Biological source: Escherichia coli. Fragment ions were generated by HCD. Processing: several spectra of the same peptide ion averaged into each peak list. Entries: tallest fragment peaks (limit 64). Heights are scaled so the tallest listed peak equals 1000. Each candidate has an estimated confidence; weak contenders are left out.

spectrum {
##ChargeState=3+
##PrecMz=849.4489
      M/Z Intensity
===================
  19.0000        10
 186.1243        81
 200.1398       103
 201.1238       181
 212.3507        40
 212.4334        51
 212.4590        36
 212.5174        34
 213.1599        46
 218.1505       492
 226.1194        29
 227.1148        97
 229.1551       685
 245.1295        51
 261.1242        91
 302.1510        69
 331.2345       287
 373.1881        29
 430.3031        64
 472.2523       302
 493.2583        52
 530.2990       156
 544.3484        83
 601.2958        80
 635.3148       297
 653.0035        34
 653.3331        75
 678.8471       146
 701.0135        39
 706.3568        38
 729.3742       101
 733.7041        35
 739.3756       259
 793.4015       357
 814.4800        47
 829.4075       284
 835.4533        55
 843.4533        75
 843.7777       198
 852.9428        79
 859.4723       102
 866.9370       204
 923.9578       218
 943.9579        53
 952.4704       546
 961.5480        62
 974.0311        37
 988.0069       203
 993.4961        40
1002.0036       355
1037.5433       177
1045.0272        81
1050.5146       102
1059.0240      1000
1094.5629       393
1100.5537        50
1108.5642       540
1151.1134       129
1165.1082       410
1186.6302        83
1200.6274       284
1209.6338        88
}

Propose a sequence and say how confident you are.
- SRLDEIDRVSGQTQFNGVNVLAK, confident

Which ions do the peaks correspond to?
y2-18 = 200.1398, y2-17 = 201.1238, VL internal = 213.1599, y2 = 218.1505, b2-17 = 227.1148, y3 = 331.2345, y4 = 430.3031, b4 = 472.2523, b8^2 = 493.2583, y5 = 544.3484, b5 = 601.2958, b12^2 = 678.8471, b13^2 = 729.3742, b14^2 = 793.4015, y8 = 814.4800, b7 = 829.4075, precursor-18^3 = 843.4533, precursor-17^3 = 843.7777, y16^2 = 859.4723, b15^2 = 866.9370, b16^2 = 923.9578, b17-17^2 = 943.9579, b17^2 = 952.4704, y9 = 961.5480, b18-17^2 = 993.4961, b18^2 = 1002.0036, b19-17^2 = 1050.5146, b19^2 = 1059.0240, b20^2 = 1108.5642, b21^2 = 1165.1082, b22^2 = 1200.6274

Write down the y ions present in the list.
y2, y3, y4, y5, y8, y9 and y16.

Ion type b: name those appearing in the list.
b4, b5, b7, b8, b12, b13, b14, b15, b16, b17, b18, b19, b20, b21 and b22.